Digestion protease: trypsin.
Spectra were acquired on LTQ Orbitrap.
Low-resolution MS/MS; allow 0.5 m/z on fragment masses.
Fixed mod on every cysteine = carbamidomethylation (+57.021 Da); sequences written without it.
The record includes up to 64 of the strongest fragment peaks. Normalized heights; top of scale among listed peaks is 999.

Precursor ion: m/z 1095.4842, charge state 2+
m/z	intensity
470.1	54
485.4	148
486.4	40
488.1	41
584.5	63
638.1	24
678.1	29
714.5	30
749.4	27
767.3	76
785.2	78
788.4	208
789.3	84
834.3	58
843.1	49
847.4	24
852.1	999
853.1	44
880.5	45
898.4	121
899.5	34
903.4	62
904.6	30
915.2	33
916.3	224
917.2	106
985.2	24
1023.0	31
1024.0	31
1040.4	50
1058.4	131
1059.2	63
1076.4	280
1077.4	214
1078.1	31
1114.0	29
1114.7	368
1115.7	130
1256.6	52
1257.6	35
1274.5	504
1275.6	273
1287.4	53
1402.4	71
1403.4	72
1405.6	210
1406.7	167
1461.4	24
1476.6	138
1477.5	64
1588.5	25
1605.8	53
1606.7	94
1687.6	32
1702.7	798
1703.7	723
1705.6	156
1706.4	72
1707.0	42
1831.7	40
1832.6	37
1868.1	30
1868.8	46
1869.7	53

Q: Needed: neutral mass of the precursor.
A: 2188.954 Da, found by subtracting 1.00728 from the m/z and multiplying the difference by 2.

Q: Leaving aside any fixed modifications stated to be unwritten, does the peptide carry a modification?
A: Negative.

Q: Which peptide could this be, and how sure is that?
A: GSTLEPEAMCPNDGFVYFR
Confidence: firm, 99%

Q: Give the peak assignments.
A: y14++ 852.1, y14 1702.7, y14 iso1 1703.7, y10 1274.5, y9 1114.7, b10 1076.4, y10 iso1 1275.6, b9 916.3, b10 iso1 1077.4, y11 1405.6, y6 788.4, y11 iso1 1406.7, b16 1705.6, y3 485.4, y12 1476.6, b10-H2O 1058.4, y9 iso1 1115.7, b9-H2O 898.4, b9 iso1 917.2, b15 1606.7, y6 iso1 789.3, b8 785.2, b8-H2O 767.3, b16 iso1 1706.4, b13 iso1 1403.4, b13 1402.4, y12 iso1 1477.5, y4 584.5, b10-H2O iso1 1059.2, y7 903.4, b5-H2O 470.1, y13 1605.8, b17 iso1 1869.7, b12 1287.4, y10-H2O 1256.6, b17 1868.8, b5 488.1, y3 iso1 486.4, y15 1831.7, y15 iso1 1832.6, b9-H2O iso1 899.5, b16-H2O 1687.6, y7 iso1 904.6

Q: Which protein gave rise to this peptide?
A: DNA-directed RNA polymerase subunit (Os04g0492300, Q7FAC6), residues 614 to 632; it is shared, with other genes numbering 1.